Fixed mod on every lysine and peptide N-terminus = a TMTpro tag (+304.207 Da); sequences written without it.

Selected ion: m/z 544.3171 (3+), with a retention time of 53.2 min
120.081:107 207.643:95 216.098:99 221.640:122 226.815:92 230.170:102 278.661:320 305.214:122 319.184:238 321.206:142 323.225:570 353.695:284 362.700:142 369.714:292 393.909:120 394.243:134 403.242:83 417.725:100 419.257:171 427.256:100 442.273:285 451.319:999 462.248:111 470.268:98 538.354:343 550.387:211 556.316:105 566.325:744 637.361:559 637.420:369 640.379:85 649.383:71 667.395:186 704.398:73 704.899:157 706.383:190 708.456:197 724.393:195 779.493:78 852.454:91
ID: GGFASQAASVK, secure
PTMs: only the fixed ones; Monoisotopic mass: 1629.9336 Da; Precursor error: -2.5 ppm; Share of listed intensity explained: 48%; Bond coverage: 9 of 10; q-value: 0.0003; Species: Bdellovibrio bacteriovorus; Observed mass: 1629.929 Da; Order not fixed by the main ion series: G1-G2
Explained peaks: 120.081 -> immonium F, 216.098 -> SQ internal, 305.214 -> whole tag, 419.257 -> b2, 451.319 -> y1, 550.387 -> y2, 566.325 -> b3, 637.361 -> b4, 637.420 -> y3, 706.383 -> b5-H2O, 708.456 -> y4, 724.393 -> b5, 779.493 -> y5, 852.454 -> b6

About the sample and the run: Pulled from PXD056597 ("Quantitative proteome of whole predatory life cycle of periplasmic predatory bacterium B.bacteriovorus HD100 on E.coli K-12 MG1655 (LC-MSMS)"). Sample species: Bdellovibrio bacteriovorus HD100. Digestion enzyme: trypsin. Acquired on Orbitrap Fusion Lumos.